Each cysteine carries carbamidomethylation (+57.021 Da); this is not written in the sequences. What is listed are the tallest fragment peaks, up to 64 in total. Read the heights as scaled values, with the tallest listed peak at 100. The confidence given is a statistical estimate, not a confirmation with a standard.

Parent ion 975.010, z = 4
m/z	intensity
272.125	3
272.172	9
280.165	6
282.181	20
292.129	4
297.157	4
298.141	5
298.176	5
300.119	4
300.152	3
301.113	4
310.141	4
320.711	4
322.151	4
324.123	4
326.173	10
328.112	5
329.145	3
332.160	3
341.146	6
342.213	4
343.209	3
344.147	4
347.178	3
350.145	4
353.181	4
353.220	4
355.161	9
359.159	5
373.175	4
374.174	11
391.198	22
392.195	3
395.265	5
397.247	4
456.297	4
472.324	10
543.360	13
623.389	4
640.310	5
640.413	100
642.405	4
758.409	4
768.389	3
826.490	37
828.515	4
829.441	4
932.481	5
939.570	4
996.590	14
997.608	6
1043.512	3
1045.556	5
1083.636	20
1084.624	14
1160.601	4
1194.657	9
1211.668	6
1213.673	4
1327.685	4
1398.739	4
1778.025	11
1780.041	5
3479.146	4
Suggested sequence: GDVTDTEQ(+0.98)LAQEMLIISHHPSLVAVQSGLWPALLAR
Estimated probability: 0.35
Close rivals: GDVTDTEQLAQ(+0.98)EMLIISHHPSLVAVQSGLWPALLAR 0.35; GDVTDTEQLAQEMLIISHHPSLVAVQSGLWPALLAR with an M+1 precursor 0.20
From protein: Stalled ribosome sensor GCN1 (GCN1, Q92616)
Taxon: Homo sapiens
Neutral mass: 3896.011 Da
What each peak is for the first candidate:
b3+	272.125
int. PSL-H2O	280.165
int. PAL	282.181
int. PSL	298.176
y6++	320.711
int. HPS	322.151
int. AQE	329.145
y3-NH3+	342.213
b4-H2O+	355.161
b4+	373.175
int. EML	374.174
int. PALL	395.265
int. PSLV	397.247
y4+	472.324
y5+	543.360
y6-NH3+	623.389
y6+	640.413
y7+	826.490
y8+	939.570
y9+	996.590
y10+	1083.636
y11-NH3+	1194.657
y11+	1211.668
y17+	1778.025

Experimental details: Source organism: Homo sapiens. Urinary exosomes isolated from human urine; proteins digested, peptides fractionated for deep proteome analysis; ubiquitin-remnant (K-GG) peptides enriched by immunoprecipitation; LC-MS/MS on Q Exactive. Experimental condition: material: urinary exosomes. Proteins were digested with trypsin. Note that fragmentation was by HCD.